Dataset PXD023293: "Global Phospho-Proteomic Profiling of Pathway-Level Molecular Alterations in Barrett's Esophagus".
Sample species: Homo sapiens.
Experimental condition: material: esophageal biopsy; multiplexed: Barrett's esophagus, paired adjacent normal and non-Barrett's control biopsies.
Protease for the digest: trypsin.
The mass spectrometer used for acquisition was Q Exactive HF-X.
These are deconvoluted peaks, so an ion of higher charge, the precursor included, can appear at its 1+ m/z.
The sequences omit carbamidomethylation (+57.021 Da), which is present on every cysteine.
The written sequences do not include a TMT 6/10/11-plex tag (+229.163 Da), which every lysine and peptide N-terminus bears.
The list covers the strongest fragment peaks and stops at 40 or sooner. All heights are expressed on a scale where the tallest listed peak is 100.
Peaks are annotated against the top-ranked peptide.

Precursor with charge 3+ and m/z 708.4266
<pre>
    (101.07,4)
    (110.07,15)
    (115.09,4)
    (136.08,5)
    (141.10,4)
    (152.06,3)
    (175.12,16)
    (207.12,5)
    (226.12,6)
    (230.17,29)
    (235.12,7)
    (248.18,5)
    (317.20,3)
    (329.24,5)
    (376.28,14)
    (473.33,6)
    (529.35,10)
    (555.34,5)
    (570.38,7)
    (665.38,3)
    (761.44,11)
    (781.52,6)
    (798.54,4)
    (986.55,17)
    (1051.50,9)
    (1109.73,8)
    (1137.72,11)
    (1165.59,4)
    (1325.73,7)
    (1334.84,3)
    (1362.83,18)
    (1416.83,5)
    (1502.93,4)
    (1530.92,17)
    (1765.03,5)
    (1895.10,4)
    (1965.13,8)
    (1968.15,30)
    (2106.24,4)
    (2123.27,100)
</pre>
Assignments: 175.12 = y1 +R; 761.44 = y7; 986.55 = y9 +PQ; 1325.73 = y12 +PLE; 317.20 = b1 +S; 529.35 = b3 +IV; 798.54 = b5 +IR; 1137.72 = b8 +PLE; 1362.83 = b10 +PQ; 1530.92 = b12 +PA; 1765.03 = b14 +PH; 781.52 = b5-NH3; 1109.73 = a8; 1334.84 = a10; 1502.93 = a12; 2123.27 = precursor; 101.07 = immonium Q; 110.07 = immonium H; 230.17 = cleaved tag
Assignment: SIVIRPLEPQPAPHLAR
Reliability: confident
PTMs: only the fixed ones; Chemical formula: C94[13C]4H164N27[15N]O24; Share of listed intensity explained: 67%; Cleavages seen: 8 of 16; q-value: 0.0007; Species: Homo sapiens; Neutral mass: 2122.258 Da